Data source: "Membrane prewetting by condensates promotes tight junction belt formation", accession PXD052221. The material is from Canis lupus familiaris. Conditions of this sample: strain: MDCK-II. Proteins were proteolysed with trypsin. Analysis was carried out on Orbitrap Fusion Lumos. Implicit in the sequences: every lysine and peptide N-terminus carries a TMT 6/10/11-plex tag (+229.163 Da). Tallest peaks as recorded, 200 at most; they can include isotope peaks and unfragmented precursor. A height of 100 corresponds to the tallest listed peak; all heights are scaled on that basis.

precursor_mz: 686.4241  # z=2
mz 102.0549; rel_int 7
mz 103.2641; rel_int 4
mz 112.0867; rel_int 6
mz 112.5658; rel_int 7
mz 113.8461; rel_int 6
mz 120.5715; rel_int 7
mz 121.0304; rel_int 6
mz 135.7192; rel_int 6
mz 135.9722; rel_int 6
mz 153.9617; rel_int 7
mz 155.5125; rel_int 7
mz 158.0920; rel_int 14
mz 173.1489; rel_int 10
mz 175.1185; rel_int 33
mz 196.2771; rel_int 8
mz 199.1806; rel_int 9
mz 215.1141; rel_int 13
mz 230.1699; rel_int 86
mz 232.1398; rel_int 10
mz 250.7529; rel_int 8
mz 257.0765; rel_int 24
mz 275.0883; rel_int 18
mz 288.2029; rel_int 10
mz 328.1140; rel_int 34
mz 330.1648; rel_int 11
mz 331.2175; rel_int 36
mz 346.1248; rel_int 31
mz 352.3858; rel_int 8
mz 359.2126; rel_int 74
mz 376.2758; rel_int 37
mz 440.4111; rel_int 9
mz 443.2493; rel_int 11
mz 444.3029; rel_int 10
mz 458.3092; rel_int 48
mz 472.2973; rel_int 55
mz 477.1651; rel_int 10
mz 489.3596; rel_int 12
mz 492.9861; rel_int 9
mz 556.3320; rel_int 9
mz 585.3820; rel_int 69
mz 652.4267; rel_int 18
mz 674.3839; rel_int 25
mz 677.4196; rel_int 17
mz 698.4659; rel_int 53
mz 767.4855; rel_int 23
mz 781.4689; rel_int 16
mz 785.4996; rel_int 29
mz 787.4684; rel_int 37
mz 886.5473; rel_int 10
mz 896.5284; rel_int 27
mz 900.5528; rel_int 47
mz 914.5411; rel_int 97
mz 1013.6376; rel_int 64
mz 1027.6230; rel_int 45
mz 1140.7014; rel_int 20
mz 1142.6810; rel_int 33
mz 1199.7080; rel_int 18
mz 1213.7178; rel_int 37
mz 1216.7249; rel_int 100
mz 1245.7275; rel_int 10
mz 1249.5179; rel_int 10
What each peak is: 102.0549 (Imm-E), 112.0867 (Imm-R-NH3), 158.0920 (y1-NH3), 175.1185 (y1), 215.1141 (y2-NH3), 230.1699 (cleaved tag), 232.1398 (y2), 330.1648 (LSE internal), 331.2175 (a1), 359.2126 (b1), 443.2493 (LLSE internal), 444.3029 (a2), 458.3092 (y4), 472.2973 (b2), 585.3820 (b3), 674.3839 (y6), 677.4196 (precursor-H2O++), 698.4659 (b4), 767.4855 (b5-H2O), 785.4996 (b5), 787.4684 (y7), 886.5473 (a6), 896.5284 (b6-H2O), 900.5528 (y8), 914.5411 (b6), 1013.6376 (y9), 1027.6230 (b7), 1140.7014 (b8)
Proposed peptide: ELLLSELLGR (almost certain, 99%)
Precursor error: +0.0 ppm | Matched intensity: 64% | Bond coverage: 9 of 9 | Observed mass: 1370.834 Da